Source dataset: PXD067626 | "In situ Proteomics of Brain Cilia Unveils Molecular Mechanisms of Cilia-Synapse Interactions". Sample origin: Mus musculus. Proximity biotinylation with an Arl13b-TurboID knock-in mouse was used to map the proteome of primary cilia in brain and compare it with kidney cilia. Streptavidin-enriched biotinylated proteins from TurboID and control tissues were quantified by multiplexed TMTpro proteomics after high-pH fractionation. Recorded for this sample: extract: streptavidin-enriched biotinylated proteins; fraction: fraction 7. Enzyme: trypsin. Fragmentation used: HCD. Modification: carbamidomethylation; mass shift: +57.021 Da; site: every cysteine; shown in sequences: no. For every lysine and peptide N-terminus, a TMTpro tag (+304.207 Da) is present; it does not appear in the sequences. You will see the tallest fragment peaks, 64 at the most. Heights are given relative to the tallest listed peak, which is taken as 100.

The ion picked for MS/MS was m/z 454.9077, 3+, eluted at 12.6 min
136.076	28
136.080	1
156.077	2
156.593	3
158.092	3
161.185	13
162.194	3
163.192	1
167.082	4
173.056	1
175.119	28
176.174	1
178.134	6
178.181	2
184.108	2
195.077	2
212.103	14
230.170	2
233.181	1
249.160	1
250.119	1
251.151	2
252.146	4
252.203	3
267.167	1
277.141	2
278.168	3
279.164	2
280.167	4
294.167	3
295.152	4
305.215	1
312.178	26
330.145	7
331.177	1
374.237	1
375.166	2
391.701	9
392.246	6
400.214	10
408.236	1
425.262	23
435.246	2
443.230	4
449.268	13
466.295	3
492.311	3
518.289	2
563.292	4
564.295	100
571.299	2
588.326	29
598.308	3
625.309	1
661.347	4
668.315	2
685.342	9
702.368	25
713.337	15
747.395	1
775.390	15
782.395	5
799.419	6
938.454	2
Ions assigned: 564.295 b3; 588.326 y4; 136.076 immonium Y; 175.119 y1; 312.178 y2; 702.368 y5; 425.262 y3; 775.390 b5; 212.103 int PN; 449.268 b2; 400.214 y6++; 391.701 y6-NH3++; 685.342 y5-NH3; 799.419 y6; 392.246 b1; 782.395 y6-NH3; 295.152 y2-NH3; 661.347 b4; 156.593 y2++; 158.092 y1-NH3; 294.167 y2-H2O; 251.151 int LH; 571.299 y4-NH3; 938.454 b6; 375.166 int PNY; 184.108 int PN-CO; 305.215 tag ion; 747.395 a5; 408.236 y3-NH3; 625.309 int PNYLH; 173.056 int GD
ID: SGDPNYLHR
Probability: 99%
Competing matches: none close
Chemical formula: C53[13C]7H92N16[15N]2O18 | Backbone bonds with an ion: 8 of 8 | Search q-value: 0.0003 | Species: Mus musculus | Precursor neutral mass: 1361.701 Da